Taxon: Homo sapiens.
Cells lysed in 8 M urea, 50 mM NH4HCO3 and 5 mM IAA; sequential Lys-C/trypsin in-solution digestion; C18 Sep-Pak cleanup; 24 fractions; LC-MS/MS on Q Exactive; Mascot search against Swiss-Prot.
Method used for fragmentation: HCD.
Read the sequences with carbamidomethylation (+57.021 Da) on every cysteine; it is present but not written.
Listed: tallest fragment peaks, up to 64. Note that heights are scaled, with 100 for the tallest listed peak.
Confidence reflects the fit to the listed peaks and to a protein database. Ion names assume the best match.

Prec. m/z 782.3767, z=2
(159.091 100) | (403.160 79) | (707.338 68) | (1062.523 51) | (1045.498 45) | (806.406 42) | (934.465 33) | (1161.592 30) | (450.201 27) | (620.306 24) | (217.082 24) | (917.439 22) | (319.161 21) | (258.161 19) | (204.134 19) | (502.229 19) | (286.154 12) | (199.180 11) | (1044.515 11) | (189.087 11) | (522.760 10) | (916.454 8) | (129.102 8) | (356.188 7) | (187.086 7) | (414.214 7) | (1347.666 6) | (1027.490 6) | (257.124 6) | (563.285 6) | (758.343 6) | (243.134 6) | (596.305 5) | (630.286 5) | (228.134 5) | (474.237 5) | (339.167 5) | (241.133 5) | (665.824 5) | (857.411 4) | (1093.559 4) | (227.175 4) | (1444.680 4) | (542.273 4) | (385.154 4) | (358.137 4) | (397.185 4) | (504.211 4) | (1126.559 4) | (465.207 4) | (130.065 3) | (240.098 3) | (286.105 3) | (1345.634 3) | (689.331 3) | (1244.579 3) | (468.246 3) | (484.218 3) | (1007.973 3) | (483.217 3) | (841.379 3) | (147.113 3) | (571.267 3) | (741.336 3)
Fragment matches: 147.113 = y1; 204.134 = y2; 319.161 = y3; 450.201 = y4; 563.285 = y5; 620.306 = y6; 707.338 = y7; 806.406 = y8; 934.465 = y9; 1062.523 = y10; 1161.592 = y11; 1347.666 = y12; 217.082 = b2; 403.160 = b3; 502.229 = b4; 630.286 = b5; 758.343 = b6; 857.411 = b7; 129.102 = y1-H2O; 689.331 = y7-H2O; 916.454 = y9-H2O; 917.439 = y9-NH3; 1044.515 = y10-H2O; 1045.498 = y10-NH3; 522.760 = y10-H2O++; 665.824 = y12-NH3++; 385.154 = b3-H2O; 484.218 = b4-H2O; 189.087 = a2; 474.237 = a4; 228.134 = int VQ; 257.124 = int QQ; 258.161 = int WV-CO; 286.154 = int WV; 414.214 = int WVQ; 542.273 = int WVQQ; 159.091 = Imm-W
Plausible peptides: {"SEWVQQVSGLMDGK": "99%"}
Molecular formula: C67H106N18O23S; Calculated mass: 1562.7399 Da; Precursor error: -0.7 ppm; Intensity explained: 86%; Cleavages seen: 12 of 13; Species: Homo sapiens; Neutral mass: 1562.739 Da; Order not shown by the fragments: S1-E2